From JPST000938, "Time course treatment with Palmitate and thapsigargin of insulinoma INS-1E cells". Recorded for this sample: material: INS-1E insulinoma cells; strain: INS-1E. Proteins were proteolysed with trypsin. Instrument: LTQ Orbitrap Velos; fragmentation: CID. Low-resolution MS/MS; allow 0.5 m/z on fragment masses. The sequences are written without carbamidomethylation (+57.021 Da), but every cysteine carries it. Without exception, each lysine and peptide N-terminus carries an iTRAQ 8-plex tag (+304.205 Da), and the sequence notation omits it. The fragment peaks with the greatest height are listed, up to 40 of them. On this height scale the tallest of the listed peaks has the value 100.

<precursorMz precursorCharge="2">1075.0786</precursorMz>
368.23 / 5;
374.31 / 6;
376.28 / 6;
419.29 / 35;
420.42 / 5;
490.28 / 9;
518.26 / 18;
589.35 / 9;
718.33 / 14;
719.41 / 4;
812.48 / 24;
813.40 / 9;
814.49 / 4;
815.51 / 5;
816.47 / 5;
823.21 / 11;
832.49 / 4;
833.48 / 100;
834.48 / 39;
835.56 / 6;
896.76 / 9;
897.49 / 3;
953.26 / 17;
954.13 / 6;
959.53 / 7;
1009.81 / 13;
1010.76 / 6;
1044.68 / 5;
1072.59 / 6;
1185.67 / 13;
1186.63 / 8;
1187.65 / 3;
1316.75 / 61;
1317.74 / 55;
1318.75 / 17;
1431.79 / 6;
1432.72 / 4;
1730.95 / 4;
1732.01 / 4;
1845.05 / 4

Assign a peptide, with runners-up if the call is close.
  NVAEDPNRESLDFLLL: 99%

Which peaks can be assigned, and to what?
419.29 (b1), 420.42 (b1 13C), 490.28 (a2), 518.26 (b2), 589.35 (b3), 718.33 (b4), 719.41 (b4 13C), 815.51 (b5-H2O), 823.21 (b12(2+)), 833.48 (b5), 834.48 (b5 13C), 896.76 (b13(2+)), 953.26 (b14(2+)), 1009.81 (b15(2+)), 1044.68 (b7), 1316.75 (y11), 1317.74 (y11 13C), 1431.79 (y12), 1432.72 (y12 13C), 1730.95 (y15), 1732.01 (y15 13C)

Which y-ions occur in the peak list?
y11, y12 and y15.

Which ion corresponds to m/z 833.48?
Ion: b5. m/z: 833.48. Corresponds to the first 5 residues (NVAED), charge 1+.

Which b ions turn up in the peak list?
b1, b2, b3, b4, b5, b7, b12, b13, b14 and b15.

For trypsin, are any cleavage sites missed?
1: after R8.